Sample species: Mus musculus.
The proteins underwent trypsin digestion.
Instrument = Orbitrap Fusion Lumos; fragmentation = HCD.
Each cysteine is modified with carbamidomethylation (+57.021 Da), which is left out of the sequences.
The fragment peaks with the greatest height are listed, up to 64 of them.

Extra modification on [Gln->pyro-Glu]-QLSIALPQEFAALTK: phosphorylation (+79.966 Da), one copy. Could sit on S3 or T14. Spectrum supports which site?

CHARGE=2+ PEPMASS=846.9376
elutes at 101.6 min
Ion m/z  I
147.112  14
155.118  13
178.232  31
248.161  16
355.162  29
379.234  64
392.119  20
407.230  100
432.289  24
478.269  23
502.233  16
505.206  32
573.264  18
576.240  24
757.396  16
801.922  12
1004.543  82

S3 is the site: [Gln->pyro-Glu]-QLS[Phospho]IALPQEFAALTK. With the modification on S3 there is a fit to y(4) at 432.289, b(4) at 505.206 and y(9) at 1004.543; with it on T14 there is not.

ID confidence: 99%
Annotated peaks:
y(1)	147.112
y(2)	248.161
y(4)	432.289
y(9)	1004.543
b(3)	392.119
b(4)	505.206
b(5)	576.240
b(4)-H3PO4	407.230
b(5)-H3PO4	478.269
internal-PQE	355.162
internal-PQEF	502.233
internal-PQEFA	573.264